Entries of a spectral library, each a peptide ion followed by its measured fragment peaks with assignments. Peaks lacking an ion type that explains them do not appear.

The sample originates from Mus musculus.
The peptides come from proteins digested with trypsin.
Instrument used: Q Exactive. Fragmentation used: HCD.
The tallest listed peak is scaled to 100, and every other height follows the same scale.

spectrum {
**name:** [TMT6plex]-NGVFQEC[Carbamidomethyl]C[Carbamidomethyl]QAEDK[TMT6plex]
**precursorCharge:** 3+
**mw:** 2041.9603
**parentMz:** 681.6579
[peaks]
> m=101.071 i=17 (imm. Q)
> m=102.055 i=14 (imm. E)
> m=120.081 i=49 (imm. F)
> m=133.043 i=63 (imm. C(cam))
> m=173.092 i=3 (int AE-CO)
> m=183.076 i=2 (int AE-H2O)
> m=200.103 i=3 (int QA)
> m=201.086 i=2 (int AE)
> m=230.170 i=57 (intact tag)
> m=240.097 i=4 (int QE-H2O)
> m=258.108 i=8 (int QE)
> m=272.070 i=10 (int EC[Carbamidomethyl]-H2O)
> m=276.134 i=16 (int FQ)
> m=289.096 i=18 (int C[Carbamidomethyl]Q)
> m=290.080 i=4 (int EC[Carbamidomethyl])
> m=321.068 i=7 (int C[Carbamidomethyl]C[Carbamidomethyl])
> m=344.212 i=11 (b1)
> m=360.133 i=3 (int C[Carbamidomethyl]QA)
> m=373.239 i=2 (a2)
> m=376.275 i=72 (y1)
> m=401.235 i=24 (b2)
> m=405.176 i=5 (int FQE)
> m=449.126 i=6 (int C[Carbamidomethyl]C[Carbamidomethyl]Q)
> m=472.307 i=23 (a3)
> m=491.302 i=46 (y2)
> m=500.302 i=100 (b3)
> m=602.334 i=9 (y3-H2O)
> m=619.376 i=7 (a4)
> m=620.344 i=48 (y3)
> m=647.371 i=52 (b4)
> m=673.371 i=3 (y4-H2O)
> m=691.382 i=46 (y4)
> m=747.433 i=8 (a5)
> m=775.429 i=42 (b5)
> m=801.431 i=3 (y5-H2O)
> m=802.413 i=11 (y5-NH3)
> m=819.439 i=8 (y5)
> m=876.477 i=9 (a6)
> m=887.446 i=4 (b6-NH3)
> m=904.471 i=32 (b6)
> m=979.470 i=7 (y6)
> m=1036.502 i=6 (a7)
> m=1064.502 i=8 (b7)
}
How sure: 0.99

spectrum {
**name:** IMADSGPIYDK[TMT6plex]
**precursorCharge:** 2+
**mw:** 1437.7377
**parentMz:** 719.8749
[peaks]
> m=104.053 i=18 (imm. M)
> m=136.076 i=9 (imm. Y)
> m=155.081 i=12 (int GP)
> m=159.076 i=2 (int AD-CO)
> m=175.090 i=9 (int MA-CO)
> m=183.149 i=37 (int PI-CO)
> m=187.072 i=5 (int AD)
> m=203.066 i=5 (int DS)
> m=203.085 i=10 (int MA)
> m=211.144 i=12 (int PI)
> m=217.137 i=86 (a2)
> m=224.103 i=3 (int SGP-H2O)
> m=230.170 i=54 (intact tag)
> m=242.077 i=5 (int DSG-H2O)
> m=242.113 i=6 (int SGP)
> m=245.132 i=36 (b2)
> m=256.092 i=4 (int ADS-H2O)
> m=260.087 i=4 (int DSG)
> m=268.165 i=5 (int GPI)
> m=274.103 i=6 (int ADS)
> m=316.169 i=3 (b3)
> m=318.111 i=15 (int MAD)
> m=331.124 i=3 (int ADSG)
> m=355.196 i=3 (int SGPI)
> m=357.139 i=3 (int DSGP)
> m=376.275 i=100 (y1)
> m=405.143 i=3 (int MADS)
> m=431.196 i=2 (b4)
> m=432.755 i=6 (y5++)
> m=489.234 i=3 (int PIYD)
> m=491.302 i=49 (y2)
> m=654.365 i=89 (y3)
> m=767.449 i=16 (y4)
> m=864.501 i=39 (y5)
> m=921.523 i=24 (y6)
> m=990.541 i=2 (y7-H2O)
> m=1008.555 i=18 (y7)
> m=1123.580 i=9 (y8)
> m=1194.621 i=11 (y9)
}
How sure: 0.99